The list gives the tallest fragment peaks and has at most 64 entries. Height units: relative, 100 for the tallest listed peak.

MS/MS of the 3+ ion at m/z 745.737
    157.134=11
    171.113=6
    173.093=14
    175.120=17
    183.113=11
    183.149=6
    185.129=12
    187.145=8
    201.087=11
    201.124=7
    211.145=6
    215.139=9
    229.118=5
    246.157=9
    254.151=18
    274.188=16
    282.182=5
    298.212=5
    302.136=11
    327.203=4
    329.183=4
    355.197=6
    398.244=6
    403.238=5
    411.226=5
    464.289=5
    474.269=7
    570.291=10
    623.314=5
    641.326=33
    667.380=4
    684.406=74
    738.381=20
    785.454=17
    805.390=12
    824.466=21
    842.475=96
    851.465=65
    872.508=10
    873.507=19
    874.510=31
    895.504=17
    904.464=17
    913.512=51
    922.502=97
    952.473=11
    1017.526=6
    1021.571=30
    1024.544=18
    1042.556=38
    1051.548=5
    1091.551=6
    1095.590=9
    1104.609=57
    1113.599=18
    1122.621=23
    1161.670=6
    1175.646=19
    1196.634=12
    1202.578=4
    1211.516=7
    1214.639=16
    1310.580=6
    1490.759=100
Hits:
1. APTGVSGAPLAVTAEAGTPLAEVR (98%)
Taxon: Streptomyces rimosus; Neutral mass: 2234.189 Da; Stretches of unproven order: A1-G7, P19-L20, A21-E22
Peak annotations:
m/z 157.13: internal LA-CO
m/z 171.11: internal AV
m/z 173.09: internal TA
m/z 175.12: y1
m/z 183.11: internal VT-H2O
m/z 183.15: internal PL-CO
m/z 185.13: internal LA
m/z 201.09: internal AE
m/z 201.12: internal VT
m/z 211.15: internal PL
m/z 229.12: internal EV
m/z 274.19: y2
m/z 282.18: internal APL
m/z 302.14: internal TAE
m/z 355.20: internal PTGV
m/z 411.23: internal PLAE
m/z 474.27: y4
m/z 570.29: b7
m/z 623.31: b8-H2O
m/z 641.33: b8
m/z 667.38: y6-NH3
m/z 684.41: y6
m/z 738.38: b9
m/z 785.45: y7
m/z 824.47: y8-H2O
m/z 842.48: y8
m/z 851.47: b10
m/z 895.50: y9-H2O
m/z 913.51: y9
m/z 922.50: b11
m/z 1021.57: b12
m/z 1024.54: y10-H2O
m/z 1042.56: y10
m/z 1095.59: y11-H2O
m/z 1104.61: b13-H2O
m/z 1113.60: y11
m/z 1122.62: b13
m/z 1175.65: b14-H2O
m/z 1196.63: y12-H2O
m/z 1214.64: y12

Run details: The material is from Streptomyces rimosus subsp. rimosus. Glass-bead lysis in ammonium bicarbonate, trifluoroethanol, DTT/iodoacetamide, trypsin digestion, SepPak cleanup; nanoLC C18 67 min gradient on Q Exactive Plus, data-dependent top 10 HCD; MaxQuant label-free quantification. The protease used was trypsin. Fragment m/z values are singly charged equivalents where a charge could be assigned, and as recorded otherwise.